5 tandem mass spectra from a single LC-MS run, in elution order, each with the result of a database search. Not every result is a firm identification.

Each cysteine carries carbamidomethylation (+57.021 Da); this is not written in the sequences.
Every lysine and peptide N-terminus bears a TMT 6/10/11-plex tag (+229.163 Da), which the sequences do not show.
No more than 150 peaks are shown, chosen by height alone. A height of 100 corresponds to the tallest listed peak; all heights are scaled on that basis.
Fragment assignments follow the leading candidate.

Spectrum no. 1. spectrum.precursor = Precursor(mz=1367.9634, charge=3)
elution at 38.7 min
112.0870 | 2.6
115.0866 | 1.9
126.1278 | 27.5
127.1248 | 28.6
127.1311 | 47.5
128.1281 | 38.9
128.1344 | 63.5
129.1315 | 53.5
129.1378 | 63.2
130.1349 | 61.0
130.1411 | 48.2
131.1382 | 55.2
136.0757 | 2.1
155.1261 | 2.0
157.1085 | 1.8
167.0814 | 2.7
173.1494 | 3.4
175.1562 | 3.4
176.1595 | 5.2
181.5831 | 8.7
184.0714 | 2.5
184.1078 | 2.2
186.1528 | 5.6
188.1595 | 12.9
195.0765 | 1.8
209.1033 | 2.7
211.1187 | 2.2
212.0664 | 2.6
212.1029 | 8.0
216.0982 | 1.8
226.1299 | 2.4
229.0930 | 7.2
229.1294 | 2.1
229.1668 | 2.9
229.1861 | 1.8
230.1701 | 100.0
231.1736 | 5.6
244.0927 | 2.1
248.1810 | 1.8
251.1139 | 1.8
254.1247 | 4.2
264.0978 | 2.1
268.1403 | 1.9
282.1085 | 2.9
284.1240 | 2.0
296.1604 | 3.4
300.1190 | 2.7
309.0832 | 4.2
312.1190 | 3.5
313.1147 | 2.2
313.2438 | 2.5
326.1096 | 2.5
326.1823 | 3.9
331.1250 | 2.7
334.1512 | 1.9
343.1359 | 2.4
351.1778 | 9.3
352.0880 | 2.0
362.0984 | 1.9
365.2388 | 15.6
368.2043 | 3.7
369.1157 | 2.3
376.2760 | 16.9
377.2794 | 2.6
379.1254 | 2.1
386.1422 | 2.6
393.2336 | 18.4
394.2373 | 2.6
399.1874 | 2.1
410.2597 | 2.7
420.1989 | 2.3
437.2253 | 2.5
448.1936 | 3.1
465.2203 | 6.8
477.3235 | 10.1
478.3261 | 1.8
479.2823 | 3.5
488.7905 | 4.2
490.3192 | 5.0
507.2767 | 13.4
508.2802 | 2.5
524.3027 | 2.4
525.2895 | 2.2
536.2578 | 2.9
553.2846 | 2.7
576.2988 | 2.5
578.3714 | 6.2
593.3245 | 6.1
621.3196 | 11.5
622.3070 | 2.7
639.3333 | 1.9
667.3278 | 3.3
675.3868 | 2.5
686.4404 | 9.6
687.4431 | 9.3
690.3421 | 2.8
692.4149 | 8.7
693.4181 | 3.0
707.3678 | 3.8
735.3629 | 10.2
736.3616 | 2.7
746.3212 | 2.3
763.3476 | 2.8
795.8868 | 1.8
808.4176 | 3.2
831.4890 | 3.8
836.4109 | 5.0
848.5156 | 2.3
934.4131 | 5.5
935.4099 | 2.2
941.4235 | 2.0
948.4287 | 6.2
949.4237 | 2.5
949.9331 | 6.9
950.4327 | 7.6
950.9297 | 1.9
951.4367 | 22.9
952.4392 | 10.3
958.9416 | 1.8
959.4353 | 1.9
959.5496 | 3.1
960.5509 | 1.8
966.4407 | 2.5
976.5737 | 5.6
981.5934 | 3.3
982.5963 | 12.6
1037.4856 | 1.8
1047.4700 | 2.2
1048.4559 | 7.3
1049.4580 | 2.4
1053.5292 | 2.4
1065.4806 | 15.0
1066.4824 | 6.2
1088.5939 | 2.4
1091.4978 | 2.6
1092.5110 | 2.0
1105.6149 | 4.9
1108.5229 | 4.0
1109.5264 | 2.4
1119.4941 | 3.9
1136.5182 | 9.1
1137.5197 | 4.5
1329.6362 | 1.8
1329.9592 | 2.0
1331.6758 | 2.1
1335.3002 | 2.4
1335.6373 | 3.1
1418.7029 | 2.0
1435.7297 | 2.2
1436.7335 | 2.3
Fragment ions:
| m/z | ion |
|---|---|
| 376.2760 | y1 |
| 477.3235 | y2 |
| 578.3714 | y3 |
| 692.4149 | y4 |
| 848.5156 | y5 |
| 976.5737 | y6 |
| 488.7905 | y6++ |
| 1105.6149 | y7 |
| 1435.7297 | y10 |
| 393.2336 | b1 |
| 507.2767 | b2 |
| 621.3196 | b3 |
| 735.3629 | b4 |
| 836.4109 | b5 |
| 951.4367 | b6 |
| 1065.4806 | b7 |
| 1136.5182 | b8 |
| 1048.4559 | b16++ |
| 675.3868 | y4-NH3 |
| 831.4890 | y5-NH3 |
| 959.5496 | y6-NH3 |
| 1088.5939 | y7-NH3 |
| 1331.6758 | y9-NH3 |
| 1418.7029 | y10-NH3 |
| 934.4131 | b6-NH3 |
| 1047.4700 | b7-H2O |
| 1119.4941 | b8-NH3 |
| 949.9331 | b15-H3PO4++ |
| 365.2388 | a1 |
| 479.2823 | a2 |
| 593.3245 | a3 |
| 707.3678 | a4 |
| 808.4176 | a5 |
| 1037.4856 | a7 |
| 1108.5229 | a8 |
| 184.1078 | int. PN-CO |
| 212.1029 | int. PN |
| 216.0982 | int. NT |
| 229.0930 | int. NN |
| 244.0927 | int. NE |
| 313.1147 | int. NTD-H2O |
| 331.1250 | int. NTD |
| 343.1359 | int. NNN |
| 368.2043 | int. PNR |
| 112.0870 | immonium R-NH3 |
| 136.0757 | immonium Y |
| 230.1701 | intact tag |
| 126.1278 | reporter |
| 127.1248 | reporter |
| 127.1311 | reporter |
| 128.1281 | reporter |
| 128.1344 | reporter |
| 129.1315 | reporter |
| 129.1378 | reporter |
| 130.1349 | reporter |
| 130.1411 | reporter |
| 131.1382 | reporter |
| 231.1736 | intact tag 13C |
| 377.2794 | y1 13C |
| 394.2373 | b1 13C |
| 478.3261 | y2 13C |
| 508.2802 | b2 13C |
| 693.4181 | y4 13C |
| 736.3616 | b4 13C |
| 935.4099 | b6-NH3 13C |
| 950.4327 | b15-H3PO4++ 13C |
| 950.9297 | b15-H3PO4++ 13C2 |
| 952.4392 | b6 13C |
| 960.5509 | y6-NH3 13C |
| 1066.4824 | b7 13C |
| 1109.5264 | a8 13C |
| 1137.5197 | b8 13C |
| 1436.7335 | y10 13C |
Top candidate: YNNNTDNAPNRNPS(ph)DVVNNNESNEEQRNTTK with an M+1 precursor
Confidence: probable

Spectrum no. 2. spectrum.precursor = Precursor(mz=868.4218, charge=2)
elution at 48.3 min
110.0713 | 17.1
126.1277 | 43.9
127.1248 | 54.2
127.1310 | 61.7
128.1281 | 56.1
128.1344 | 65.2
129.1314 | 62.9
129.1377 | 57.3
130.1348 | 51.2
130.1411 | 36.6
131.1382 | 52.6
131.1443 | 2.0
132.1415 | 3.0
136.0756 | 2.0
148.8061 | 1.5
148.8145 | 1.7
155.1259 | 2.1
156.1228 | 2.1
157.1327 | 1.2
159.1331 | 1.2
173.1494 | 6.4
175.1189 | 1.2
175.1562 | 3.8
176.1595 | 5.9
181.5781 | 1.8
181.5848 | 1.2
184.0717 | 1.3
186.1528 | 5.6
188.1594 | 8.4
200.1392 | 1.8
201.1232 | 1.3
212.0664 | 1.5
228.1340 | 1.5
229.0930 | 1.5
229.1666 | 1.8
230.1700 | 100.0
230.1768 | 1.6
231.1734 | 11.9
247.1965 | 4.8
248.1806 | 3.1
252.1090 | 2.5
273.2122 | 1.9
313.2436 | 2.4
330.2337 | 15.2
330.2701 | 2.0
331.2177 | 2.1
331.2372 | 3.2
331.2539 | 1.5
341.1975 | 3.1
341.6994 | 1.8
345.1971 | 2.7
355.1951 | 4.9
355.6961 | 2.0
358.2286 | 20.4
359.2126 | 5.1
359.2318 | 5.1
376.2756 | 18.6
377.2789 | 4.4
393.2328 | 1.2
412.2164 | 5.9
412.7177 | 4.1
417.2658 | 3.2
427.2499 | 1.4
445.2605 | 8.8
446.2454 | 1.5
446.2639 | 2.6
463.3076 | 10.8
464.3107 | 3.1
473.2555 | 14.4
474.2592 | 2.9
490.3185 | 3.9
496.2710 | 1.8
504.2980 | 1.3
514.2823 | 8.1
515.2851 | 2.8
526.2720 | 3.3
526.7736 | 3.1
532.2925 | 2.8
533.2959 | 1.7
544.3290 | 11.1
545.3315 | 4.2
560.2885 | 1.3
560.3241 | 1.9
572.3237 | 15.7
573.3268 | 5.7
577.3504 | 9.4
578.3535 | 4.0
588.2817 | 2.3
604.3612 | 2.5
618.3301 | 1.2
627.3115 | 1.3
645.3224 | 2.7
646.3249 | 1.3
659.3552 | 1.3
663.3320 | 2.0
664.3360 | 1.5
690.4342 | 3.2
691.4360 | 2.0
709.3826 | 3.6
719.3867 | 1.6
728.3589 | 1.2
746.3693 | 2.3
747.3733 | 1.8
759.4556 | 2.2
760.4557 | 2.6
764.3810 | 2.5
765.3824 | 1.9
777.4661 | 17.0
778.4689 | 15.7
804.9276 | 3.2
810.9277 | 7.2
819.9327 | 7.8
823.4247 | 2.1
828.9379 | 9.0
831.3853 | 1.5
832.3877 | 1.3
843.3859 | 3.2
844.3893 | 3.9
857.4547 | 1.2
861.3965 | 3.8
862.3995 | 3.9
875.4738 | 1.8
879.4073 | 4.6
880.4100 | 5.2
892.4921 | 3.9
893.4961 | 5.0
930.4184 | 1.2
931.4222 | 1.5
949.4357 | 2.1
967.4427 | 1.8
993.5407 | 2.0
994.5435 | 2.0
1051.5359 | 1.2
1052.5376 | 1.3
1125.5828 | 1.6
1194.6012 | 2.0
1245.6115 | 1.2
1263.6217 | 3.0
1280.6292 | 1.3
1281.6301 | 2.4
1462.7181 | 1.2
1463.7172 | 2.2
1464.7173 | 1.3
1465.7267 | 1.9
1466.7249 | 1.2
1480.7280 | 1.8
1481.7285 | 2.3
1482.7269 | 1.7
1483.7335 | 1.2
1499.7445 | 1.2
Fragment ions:
| m/z | ion |
|---|---|
| 376.2756 | y1 |
| 463.3076 | y2 |
| 577.3504 | y3 |
| 690.4342 | y4 |
| 777.4661 | y5 |
| 892.4921 | y6 |
| 358.2286 | b1 |
| 445.2605 | b2 |
| 532.2925 | b3 |
| 663.3320 | b4 |
| 560.3241 | y3-NH3 |
| 759.4556 | y5-H2O |
| 875.4738 | y6-NH3 |
| 1280.6292 | y10-H3PO4 |
| 427.2499 | b2-H2O |
| 514.2823 | b3-H2O |
| 645.3224 | b4-H2O |
| 746.3693 | b5-H3PO4 |
| 861.3965 | b6-H3PO4 |
| 330.2337 | a1 |
| 417.2658 | a2 |
| 504.2980 | a3 |
| 230.1700 | intact tag |
| 126.1277 | reporter |
| 127.1248 | reporter |
| 127.1310 | reporter |
| 128.1281 | reporter |
| 128.1344 | reporter |
| 129.1314 | reporter |
| 129.1377 | reporter |
| 130.1348 | reporter |
| 130.1411 | reporter |
| 131.1382 | reporter |
| 131.1443 | reporter |
| 132.1415 | reporter 13C |
| 231.1734 | intact tag 13C |
| 331.2372 | a1 13C |
| 359.2318 | b1 13C |
| 377.2789 | y1 13C |
| 446.2639 | b2 13C |
| 464.3107 | y2 13C |
| 515.2851 | b3-H2O 13C |
| 533.2959 | b3 13C |
| 578.3535 | y3 13C |
| 646.3249 | b4-H2O 13C |
| 664.3360 | b4 13C |
| 691.4360 | y4 13C |
| 747.3733 | b5-H3PO4 13C |
| 778.4689 | y5 13C |
| 862.3995 | b6-H3PO4 13C |
Top candidate: QSSMT(ph)N(deam)SINSK
Confidence: probable

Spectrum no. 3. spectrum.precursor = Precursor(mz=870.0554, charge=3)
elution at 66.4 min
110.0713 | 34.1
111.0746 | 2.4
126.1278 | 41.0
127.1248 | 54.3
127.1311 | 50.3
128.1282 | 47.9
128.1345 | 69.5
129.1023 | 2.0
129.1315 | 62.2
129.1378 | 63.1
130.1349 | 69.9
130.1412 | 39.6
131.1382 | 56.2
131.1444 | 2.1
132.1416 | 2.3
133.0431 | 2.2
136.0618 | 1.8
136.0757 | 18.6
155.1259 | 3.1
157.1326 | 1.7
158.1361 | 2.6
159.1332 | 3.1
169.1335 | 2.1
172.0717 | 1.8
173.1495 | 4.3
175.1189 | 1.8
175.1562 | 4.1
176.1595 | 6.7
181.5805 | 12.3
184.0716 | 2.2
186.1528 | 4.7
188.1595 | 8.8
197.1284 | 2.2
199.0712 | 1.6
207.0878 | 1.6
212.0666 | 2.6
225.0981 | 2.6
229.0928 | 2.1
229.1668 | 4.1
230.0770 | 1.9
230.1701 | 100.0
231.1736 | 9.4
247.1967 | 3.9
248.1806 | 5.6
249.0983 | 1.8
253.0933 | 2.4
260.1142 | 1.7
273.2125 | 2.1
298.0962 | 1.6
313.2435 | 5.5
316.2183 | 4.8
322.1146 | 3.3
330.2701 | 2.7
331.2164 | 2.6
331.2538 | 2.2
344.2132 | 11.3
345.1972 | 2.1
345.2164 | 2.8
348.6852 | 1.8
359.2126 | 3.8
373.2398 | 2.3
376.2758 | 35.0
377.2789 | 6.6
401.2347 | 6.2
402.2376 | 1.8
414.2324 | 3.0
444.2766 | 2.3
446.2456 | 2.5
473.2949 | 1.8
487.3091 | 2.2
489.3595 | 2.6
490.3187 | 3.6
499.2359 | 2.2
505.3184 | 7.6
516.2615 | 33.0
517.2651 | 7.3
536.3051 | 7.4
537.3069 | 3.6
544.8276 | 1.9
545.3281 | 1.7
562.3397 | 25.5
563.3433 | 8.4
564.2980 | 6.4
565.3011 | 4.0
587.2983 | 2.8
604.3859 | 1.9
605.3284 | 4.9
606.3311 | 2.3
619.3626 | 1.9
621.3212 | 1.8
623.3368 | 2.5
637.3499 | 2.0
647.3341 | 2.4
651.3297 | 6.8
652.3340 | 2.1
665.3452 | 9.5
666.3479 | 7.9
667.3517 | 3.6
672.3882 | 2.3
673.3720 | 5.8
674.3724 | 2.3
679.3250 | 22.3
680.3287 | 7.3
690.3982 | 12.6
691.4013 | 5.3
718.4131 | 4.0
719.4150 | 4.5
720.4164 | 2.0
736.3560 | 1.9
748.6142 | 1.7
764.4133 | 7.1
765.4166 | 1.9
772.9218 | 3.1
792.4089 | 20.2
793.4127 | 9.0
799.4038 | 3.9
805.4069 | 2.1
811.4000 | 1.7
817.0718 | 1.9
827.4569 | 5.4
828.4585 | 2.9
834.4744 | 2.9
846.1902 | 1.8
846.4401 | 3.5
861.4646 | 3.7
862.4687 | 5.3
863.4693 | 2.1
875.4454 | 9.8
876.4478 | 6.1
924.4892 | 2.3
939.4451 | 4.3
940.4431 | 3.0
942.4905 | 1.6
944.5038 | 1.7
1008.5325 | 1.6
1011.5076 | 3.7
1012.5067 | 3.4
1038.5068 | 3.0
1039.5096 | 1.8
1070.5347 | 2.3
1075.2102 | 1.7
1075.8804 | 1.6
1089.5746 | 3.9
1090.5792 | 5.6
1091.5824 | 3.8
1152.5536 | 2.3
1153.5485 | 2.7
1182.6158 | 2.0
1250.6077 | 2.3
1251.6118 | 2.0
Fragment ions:
| m/z | ion |
|---|---|
| 376.2758 | y1 |
| 536.3051 | y2 |
| 344.2132 | b1 |
| 401.2347 | b2 |
| 564.2980 | b3 |
| 665.3452 | b4 |
| 861.4646 | b6 |
| 1089.5746 | b8 |
| 605.3284 | y3-H3PO4 |
| 718.4131 | y4-H3PO4 |
| 647.3341 | b4-H2O |
| 316.2183 | a1 |
| 373.2398 | a2 |
| 637.3499 | a4 |
| 110.0713 | immonium H |
| 133.0431 | immonium C(cam) |
| 136.0757 | immonium Y |
| 230.1701 | intact tag |
| 126.1278 | reporter |
| 127.1248 | reporter |
| 127.1311 | reporter |
| 128.1282 | reporter |
| 128.1345 | reporter |
| 129.1315 | reporter |
| 129.1378 | reporter |
| 130.1349 | reporter |
| 130.1412 | reporter |
| 131.1382 | reporter |
| 131.1444 | reporter |
| 111.0746 | immonium H 13C |
| 132.1416 | reporter 13C |
| 231.1736 | intact tag 13C |
| 345.2164 | b1 13C |
| 377.2789 | y1 13C |
| 402.2376 | b2 13C |
| 537.3069 | y2 13C |
| 565.3011 | b3 13C |
| 606.3311 | y3-H3PO4 13C |
| 666.3479 | b4 13C |
| 667.3517 | b4 13C2 |
| 719.4150 | y4-H3PO4 13C |
| 720.4164 | y4-H3PO4 13C2 |
| 862.4687 | b6 13C |
| 863.4693 | b6 13C2 |
| 1090.5792 | b8 13C |
| 1091.5824 | b8 13C2 |
Top candidate: NGYTPVLDCHTS(ph)HIS(ph)CK with an M+1 precursor
Confidence: possible
Close rivals: NGYTPVLDCHT(ph)SHIS(ph)CK with an M+1 precursor - unlikely; NGYTPVLDCHT(ph)S(ph)HISCK with an M+1 precursor - unlikely
The fragments leave the site open.

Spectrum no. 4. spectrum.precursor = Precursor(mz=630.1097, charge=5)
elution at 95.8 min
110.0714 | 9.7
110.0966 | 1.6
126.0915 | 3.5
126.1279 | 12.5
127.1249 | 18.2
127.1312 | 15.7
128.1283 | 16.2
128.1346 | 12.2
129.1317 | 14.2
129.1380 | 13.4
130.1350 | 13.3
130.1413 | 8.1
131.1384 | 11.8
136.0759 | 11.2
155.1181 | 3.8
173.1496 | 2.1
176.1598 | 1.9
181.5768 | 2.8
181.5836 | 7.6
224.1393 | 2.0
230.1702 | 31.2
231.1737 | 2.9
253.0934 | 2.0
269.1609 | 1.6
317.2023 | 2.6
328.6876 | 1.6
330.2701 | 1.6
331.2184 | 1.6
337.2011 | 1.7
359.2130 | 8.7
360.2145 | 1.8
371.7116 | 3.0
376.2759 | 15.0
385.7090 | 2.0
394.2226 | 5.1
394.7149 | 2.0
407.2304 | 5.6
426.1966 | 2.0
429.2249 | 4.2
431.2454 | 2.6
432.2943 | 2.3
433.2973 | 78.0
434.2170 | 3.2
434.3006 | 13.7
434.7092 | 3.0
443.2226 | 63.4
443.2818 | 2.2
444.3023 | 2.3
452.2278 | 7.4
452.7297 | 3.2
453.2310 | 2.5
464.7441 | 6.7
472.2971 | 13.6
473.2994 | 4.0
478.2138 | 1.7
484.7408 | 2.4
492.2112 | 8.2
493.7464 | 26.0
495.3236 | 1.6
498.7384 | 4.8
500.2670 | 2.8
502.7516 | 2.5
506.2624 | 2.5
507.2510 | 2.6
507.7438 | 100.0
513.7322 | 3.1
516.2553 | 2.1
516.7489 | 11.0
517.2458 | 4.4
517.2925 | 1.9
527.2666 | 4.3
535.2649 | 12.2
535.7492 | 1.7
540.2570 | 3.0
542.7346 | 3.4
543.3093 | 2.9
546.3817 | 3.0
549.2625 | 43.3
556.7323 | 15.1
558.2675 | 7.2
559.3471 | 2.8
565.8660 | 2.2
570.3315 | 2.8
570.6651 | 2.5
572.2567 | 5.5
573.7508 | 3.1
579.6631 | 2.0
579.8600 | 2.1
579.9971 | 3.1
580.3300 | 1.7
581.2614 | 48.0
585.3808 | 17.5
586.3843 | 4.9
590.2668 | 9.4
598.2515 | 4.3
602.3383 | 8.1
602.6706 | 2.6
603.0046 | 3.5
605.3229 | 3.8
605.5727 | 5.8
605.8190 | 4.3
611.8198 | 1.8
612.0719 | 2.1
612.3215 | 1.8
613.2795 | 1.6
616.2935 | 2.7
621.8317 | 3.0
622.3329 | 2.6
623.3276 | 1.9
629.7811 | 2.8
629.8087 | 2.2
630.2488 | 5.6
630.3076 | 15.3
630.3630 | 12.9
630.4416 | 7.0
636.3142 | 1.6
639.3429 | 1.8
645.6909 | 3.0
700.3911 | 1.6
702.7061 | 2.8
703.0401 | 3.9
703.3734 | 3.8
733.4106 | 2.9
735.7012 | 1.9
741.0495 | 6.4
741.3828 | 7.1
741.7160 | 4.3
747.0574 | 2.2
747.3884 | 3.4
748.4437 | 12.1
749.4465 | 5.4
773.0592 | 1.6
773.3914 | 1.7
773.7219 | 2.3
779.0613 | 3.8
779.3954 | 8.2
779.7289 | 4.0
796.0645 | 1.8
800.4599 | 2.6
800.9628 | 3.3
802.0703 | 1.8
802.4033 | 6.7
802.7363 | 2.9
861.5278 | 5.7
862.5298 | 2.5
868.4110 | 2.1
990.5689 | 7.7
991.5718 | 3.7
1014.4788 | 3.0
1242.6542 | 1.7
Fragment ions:
| m/z | ion |
|---|---|
| 376.2759 | y1 |
| 433.2973 | y2 |
| 546.3817 | y3 |
| 558.2675 | y19^5 |
| 359.2130 | b1 |
| 472.2971 | b2 |
| 585.3808 | b3 |
| 748.4437 | b4 |
| 861.5278 | b5 |
| 990.5689 | b6 |
| 1242.6542 | b8 |
| 621.8317 | b8++ |
| 800.4599 | b9++ |
| 579.6631 | b10+++ |
| 331.2184 | a1 |
| 444.3023 | a2 |
| 110.0714 | immonium H |
| 136.0759 | immonium Y |
| 230.1702 | intact tag |
| 126.1279 | reporter |
| 127.1249 | reporter |
| 127.1312 | reporter |
| 128.1283 | reporter |
| 128.1346 | reporter |
| 129.1317 | reporter |
| 129.1380 | reporter |
| 130.1350 | reporter |
| 130.1413 | reporter |
| 131.1384 | reporter |
| 231.1737 | intact tag 13C |
| 360.2145 | b1 13C |
| 434.3006 | y2 13C |
| 473.2994 | b2 13C |
| 579.9971 | b10+++ 13C |
| 580.3300 | b10+++ 13C2 |
| 586.3843 | b3 13C |
| 622.3329 | b8++ 13C |
| 749.4465 | b4 13C |
| 800.9628 | b9++ 13C |
| 862.5298 | b5 13C |
| 991.5718 | b6 13C |
Top candidate: EIIYLEHDKHS(ph)QGDDNS(ph)LGK with an M+1 precursor
Confidence: probable

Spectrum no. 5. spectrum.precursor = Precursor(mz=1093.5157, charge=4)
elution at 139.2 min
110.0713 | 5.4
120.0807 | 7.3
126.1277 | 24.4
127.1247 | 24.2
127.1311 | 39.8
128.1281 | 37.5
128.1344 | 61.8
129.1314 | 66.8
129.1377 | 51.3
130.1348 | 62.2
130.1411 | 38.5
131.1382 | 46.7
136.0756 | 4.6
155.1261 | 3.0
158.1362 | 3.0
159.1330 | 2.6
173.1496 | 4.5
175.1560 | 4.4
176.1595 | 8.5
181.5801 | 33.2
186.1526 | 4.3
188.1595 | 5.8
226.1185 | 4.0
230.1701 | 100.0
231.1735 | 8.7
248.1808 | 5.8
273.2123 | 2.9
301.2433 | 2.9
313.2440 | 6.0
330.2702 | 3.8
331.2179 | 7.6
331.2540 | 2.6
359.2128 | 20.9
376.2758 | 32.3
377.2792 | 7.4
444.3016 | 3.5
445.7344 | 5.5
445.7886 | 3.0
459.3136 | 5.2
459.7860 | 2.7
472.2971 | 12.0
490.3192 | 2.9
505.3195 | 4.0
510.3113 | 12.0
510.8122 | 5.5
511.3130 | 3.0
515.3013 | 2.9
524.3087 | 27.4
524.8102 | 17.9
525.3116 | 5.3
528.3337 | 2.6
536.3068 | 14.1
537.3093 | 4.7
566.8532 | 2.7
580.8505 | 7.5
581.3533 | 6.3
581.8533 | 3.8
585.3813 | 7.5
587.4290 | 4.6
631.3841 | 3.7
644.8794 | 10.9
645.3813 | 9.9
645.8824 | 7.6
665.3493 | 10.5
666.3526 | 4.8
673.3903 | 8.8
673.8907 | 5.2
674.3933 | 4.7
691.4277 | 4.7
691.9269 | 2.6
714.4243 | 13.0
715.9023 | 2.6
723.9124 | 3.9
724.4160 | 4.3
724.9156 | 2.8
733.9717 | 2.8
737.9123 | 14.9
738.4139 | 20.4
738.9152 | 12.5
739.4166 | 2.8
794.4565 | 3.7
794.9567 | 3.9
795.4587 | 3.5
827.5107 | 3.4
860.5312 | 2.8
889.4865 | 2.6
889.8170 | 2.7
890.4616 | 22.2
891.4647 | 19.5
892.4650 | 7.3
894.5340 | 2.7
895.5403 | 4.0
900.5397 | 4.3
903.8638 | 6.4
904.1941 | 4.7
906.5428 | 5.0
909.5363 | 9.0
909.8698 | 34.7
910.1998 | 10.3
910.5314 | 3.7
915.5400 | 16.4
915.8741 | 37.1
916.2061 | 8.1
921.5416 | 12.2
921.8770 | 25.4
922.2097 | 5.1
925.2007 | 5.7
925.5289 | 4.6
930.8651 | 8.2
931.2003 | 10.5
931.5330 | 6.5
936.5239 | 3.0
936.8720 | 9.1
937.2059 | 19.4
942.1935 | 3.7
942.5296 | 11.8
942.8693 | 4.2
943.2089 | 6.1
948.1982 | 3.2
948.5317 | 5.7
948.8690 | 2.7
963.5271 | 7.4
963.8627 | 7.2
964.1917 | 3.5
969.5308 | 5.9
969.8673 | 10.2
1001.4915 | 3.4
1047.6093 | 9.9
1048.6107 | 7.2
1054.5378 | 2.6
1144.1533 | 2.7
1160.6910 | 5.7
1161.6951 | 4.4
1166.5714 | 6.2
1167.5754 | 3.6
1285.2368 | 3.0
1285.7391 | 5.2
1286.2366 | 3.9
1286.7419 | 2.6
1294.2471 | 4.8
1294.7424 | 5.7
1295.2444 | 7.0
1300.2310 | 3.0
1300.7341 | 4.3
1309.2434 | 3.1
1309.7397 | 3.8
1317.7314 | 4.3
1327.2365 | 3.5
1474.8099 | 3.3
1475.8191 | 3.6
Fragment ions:
| m/z | ion |
|---|---|
| 376.2758 | y1 |
| 536.3068 | y2 |
| 665.3493 | y3 |
| 890.4616 | y5 |
| 445.7344 | y5++ |
| 1166.5714 | y7 |
| 587.4290 | b1 |
| 459.7860 | b4++ |
| 1047.6093 | b5 |
| 524.3087 | b5++ |
| 1160.6910 | b6 |
| 580.8505 | b6++ |
| 644.8794 | b7++ |
| 673.3903 | b8++ |
| 1474.8099 | b9 |
| 737.9123 | b9++ |
| 794.4565 | b10++ |
| 1001.4915 | y6-H2O |
| 515.3013 | b5-H2O++ |
| 120.0807 | immonium F |
| 230.1701 | intact tag |
| 126.1277 | reporter |
| 127.1247 | reporter |
| 127.1311 | reporter |
| 128.1281 | reporter |
| 128.1344 | reporter |
| 129.1314 | reporter |
| 129.1377 | reporter |
| 130.1348 | reporter |
| 130.1411 | reporter |
| 131.1382 | reporter |
| 231.1735 | intact tag 13C |
| 377.2792 | y1 13C |
| 524.8102 | b5++ 13C |
| 525.3116 | b5++ 13C2 |
| 537.3093 | y2 13C |
| 581.3533 | b6++ 13C |
| 581.8533 | b6++ 13C2 |
| 645.3813 | b7++ 13C |
| 645.8824 | b7++ 13C2 |
| 666.3526 | y3 13C |
| 673.8907 | b8++ 13C |
| 674.3933 | b8++ 13C2 |
| 738.4139 | b9++ 13C |
| 738.9152 | b9++ 13C2 |
| 739.4166 | b9++ 13C3 |
| 794.9567 | b10++ 13C |
| 795.4587 | b10++ 13C2 |
| 891.4647 | y5 13C |
| 892.4650 | y5 13C2 |
| 1048.6107 | b5 13C |
| 1161.6951 | b6 13C |
| 1167.5754 | y7 13C |
| 1475.8191 | b9 13C |
Top candidate: KETTEIQGEIMGET(ph)KS(ph)S(ph)IEADFEPQECK
Confidence: likely

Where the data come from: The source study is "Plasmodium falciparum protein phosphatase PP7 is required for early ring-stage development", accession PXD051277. The specimen is from Plasmodium falciparum 3D7. Recorded for this sample: strain: 3D7 DiCre PP7-HA:loxP; material: schizonts (saponin-lysed parasite pellet); medium: RPMI 1640 with Albumax II in human erythrocytes; extract: SMOAC phosphopeptide enrichment, basic reversed-phase fractionation; tmt channels: vehicle (DMSO) vs rapamycin-induced PP7 disruption, 5 each; fraction: fraction 4. For digestion, trypsin was used. MS/MS on Orbitrap Eclipse, fragmentation by HCD.